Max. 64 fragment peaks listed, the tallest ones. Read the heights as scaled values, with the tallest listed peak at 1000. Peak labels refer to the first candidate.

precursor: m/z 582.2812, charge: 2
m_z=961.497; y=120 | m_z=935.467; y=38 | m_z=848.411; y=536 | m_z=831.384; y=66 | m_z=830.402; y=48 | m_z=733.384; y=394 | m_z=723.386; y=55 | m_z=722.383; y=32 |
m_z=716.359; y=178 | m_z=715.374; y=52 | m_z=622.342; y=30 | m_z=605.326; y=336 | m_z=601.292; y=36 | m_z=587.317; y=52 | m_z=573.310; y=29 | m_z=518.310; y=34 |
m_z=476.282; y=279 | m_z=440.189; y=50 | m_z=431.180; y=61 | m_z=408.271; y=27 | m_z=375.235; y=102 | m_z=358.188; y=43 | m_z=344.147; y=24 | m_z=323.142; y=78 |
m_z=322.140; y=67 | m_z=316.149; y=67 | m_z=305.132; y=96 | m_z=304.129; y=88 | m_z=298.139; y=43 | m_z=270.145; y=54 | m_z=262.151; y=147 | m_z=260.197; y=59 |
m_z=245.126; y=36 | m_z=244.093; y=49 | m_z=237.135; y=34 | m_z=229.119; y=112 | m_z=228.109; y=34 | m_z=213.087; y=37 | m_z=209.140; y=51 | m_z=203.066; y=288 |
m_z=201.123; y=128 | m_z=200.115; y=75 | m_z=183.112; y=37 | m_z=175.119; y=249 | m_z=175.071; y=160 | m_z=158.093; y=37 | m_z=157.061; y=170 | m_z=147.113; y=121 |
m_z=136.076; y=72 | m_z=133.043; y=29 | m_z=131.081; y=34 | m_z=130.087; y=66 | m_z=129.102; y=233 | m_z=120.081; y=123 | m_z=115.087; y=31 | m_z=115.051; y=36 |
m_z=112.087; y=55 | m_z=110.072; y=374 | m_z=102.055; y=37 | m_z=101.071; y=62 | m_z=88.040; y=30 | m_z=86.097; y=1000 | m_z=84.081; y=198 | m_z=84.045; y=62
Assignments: y1 at 175.12, y2 at 262.15, y3 at 375.24, y4 at 476.28, y5 at 605.33, y6 at 733.38, y7 at 848.41, y8 at 961.50, b2 at 203.07, b3 at 316.15, b4 at 431.18, y1-NH3 at 158.09, y2-NH3 at 245.13, y5-H2O at 587.32, y6-H2O at 715.37, y6-NH3 at 716.36, y6-H2O++ at 358.19, y7-H2O at 830.40, y7-NH3 at 831.38, b3-H2O at 298.14, a2 at 175.07, int(LS-H2O) at 183.11, int(LS) at 201.12, int(DL) at 229.12, int(DQ) at 244.09, int(DLD) at 344.15, imm(E-H2O) at 84.05, imm(L/I) at 86.10, imm(D) at 88.04, imm(Q) at 101.07, imm(E) at 102.06, imm(R-NH3) at 112.09
Match: SDLDQETLSR
P(correct): 0.99
Alternative assignments: n/a
Elemental formula: C46H78N14O21; Precursor mass error: +1.1 ppm; Explained intensity: 66%; Backbone bonds with an ion: 8 of 9; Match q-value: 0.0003; Residues whose order the peaks leave open: S1-D2

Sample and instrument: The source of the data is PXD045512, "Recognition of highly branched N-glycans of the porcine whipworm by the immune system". The sample under study is from Trichuris suis. Proteolysis was carried out with trypsin. Run on Q Exactive.